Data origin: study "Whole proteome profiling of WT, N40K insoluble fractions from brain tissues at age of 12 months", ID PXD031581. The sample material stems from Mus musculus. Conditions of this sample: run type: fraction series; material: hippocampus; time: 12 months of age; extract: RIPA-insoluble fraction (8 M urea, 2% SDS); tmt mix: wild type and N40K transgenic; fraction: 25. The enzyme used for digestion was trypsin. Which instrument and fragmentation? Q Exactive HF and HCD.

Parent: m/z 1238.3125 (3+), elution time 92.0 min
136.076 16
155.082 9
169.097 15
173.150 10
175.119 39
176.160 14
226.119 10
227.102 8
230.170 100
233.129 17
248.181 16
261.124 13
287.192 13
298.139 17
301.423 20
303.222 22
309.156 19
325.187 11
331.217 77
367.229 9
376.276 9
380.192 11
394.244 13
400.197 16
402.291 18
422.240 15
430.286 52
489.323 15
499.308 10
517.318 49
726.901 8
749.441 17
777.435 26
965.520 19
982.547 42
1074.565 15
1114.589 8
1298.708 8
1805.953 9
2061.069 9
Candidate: (tmt)-TVSPYPAEPYRYPASPGPQQALMPPNLWSLR
Match confidence: 60%
Other candidates: n/a
Neutral mass: 3711.916 Da
Peak labels:
cleaved tag 230.170
b1 331.217
b2 430.286
b3 517.318
y8 982.547
y1 175.119
b5 777.435
a1 303.222
internal PPN 309.156
y8-NH3 965.520
a2 402.291
internal PY-CO 233.129
internal PAE 298.139
a5 749.441
imm Y 136.076
b8 1074.565
a3 489.323
internal PPNL 422.240
internal PA 169.097
internal PY 261.124
internal PGPQ 380.192
internal PNL 325.187
b3-H2O 499.308
internal PQ 226.119
internal PG 155.082
internal EP 227.102